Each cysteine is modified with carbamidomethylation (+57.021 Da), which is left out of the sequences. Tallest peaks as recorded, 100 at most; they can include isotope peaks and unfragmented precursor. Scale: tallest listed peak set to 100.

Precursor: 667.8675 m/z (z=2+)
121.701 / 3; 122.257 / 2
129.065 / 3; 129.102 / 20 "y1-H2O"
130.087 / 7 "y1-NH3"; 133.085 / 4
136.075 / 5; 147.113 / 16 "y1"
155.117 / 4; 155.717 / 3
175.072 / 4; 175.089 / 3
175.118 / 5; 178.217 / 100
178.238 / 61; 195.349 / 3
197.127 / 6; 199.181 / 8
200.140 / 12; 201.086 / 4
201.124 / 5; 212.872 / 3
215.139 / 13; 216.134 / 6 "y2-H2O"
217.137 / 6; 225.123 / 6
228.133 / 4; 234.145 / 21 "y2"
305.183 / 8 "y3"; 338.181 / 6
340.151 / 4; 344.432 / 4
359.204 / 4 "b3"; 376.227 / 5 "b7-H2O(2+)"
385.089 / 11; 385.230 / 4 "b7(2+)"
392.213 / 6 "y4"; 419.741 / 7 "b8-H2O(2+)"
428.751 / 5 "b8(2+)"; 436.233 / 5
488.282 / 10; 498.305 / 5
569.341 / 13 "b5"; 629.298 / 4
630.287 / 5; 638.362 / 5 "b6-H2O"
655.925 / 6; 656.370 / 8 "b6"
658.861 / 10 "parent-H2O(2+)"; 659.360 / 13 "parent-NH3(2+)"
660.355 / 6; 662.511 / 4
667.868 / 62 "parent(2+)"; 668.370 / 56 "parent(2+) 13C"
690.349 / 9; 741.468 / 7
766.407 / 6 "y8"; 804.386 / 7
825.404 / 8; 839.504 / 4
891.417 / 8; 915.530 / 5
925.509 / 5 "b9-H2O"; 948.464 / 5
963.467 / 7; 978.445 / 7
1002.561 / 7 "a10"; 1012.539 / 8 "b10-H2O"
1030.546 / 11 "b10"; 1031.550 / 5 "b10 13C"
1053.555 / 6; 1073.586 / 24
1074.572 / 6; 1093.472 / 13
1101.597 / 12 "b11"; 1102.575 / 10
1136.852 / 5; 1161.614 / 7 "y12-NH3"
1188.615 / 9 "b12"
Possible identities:
1. RTTPLSLSSSASK, 0.99
Calculated mass: 1333.7201 Da | Error: +0.2 ppm | Cleavages seen: 9 of 12 | Cleavage: one end was not made by the enzyme | Residues the ladder does not order: R1-T3, P4-L5

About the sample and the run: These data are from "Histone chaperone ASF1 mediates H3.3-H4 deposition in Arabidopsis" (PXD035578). The biological source of the sample is Arabidopsis thaliana. Digestion of the proteins employed trypsin. Fragmentation used: HCD.